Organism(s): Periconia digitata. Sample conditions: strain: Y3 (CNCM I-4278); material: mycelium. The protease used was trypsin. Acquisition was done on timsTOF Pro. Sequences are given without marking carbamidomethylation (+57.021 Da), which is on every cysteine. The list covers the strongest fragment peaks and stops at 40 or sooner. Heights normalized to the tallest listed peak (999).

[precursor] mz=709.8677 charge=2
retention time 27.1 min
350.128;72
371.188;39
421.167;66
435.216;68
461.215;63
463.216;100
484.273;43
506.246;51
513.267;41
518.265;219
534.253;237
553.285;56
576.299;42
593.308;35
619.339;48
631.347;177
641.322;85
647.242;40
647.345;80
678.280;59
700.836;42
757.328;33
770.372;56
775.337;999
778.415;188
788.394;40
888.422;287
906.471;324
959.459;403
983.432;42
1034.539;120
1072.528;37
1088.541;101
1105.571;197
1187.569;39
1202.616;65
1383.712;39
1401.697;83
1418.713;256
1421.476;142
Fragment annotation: 518.265 (y5), 631.347 (y6), 778.415 (y7), 906.471 (y8), 1034.539 (y9), 1105.571 (y10), 553.285 (y10^2+), 513.267 (b5), 641.322 (b6), 788.394 (b7), 1088.541 (y10-17), 770.372 (b7-18)
First choice: EAIAQQFLGSQAR - very high
PTMs: none
Formula: C61H99N19O20
Monoisotopic mass: 1417.7314 Da
Intensity explained: 31%
Bond coverage: 6 of 12
Source protein: RRM domain-containing protein (PDIGIT_LOCUS13754, A0A9W4USC3)
Protein positions: 20-32
Taxon: Periconia digitata
Observed mass: 1417.721 Da
Order not fixed by the main ion series: E1-I3, G9-R13